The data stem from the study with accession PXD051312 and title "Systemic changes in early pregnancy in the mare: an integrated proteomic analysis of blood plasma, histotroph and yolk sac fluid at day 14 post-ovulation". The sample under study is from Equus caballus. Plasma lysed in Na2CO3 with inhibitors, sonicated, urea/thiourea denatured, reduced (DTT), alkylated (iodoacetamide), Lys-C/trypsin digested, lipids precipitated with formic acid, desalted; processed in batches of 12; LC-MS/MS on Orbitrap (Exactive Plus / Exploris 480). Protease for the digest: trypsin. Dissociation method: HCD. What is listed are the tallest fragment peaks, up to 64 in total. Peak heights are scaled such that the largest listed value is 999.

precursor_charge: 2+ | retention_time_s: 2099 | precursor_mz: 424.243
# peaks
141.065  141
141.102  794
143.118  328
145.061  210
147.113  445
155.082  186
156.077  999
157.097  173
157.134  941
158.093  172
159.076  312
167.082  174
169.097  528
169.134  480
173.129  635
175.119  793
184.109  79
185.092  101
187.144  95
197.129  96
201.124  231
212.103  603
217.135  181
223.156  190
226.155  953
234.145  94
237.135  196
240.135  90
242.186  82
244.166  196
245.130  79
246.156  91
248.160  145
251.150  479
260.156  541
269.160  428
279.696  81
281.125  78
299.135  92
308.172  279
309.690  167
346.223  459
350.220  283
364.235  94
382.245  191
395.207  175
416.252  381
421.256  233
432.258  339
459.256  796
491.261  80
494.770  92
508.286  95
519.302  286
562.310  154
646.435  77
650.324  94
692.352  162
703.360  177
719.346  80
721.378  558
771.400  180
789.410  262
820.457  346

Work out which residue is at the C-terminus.
Histidine, H.

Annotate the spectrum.
- 156.077: y1 +H
- 269.160: y2 +L
- 382.245: y3 +L
- 519.302: y4 +H
- 260.156: y4^2+
- 309.690: y5^2+ +V
- 159.076: b2 +AS
- 251.150: y2-H2O
- 364.235: y3-H2O
- 141.065: b2-H2O
- 212.103: b3-H2O

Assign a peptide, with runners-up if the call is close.
ASAVHLLH
ID confidence: high

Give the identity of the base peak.
m/z 156.077 represents y1, namely the last residue (H), charge 1+.

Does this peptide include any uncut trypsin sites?
None.

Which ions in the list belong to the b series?
b2.

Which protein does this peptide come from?
Tetratricopeptide repeat protein 38 (TTC38, A0A9L0R623), residues 476 to 483.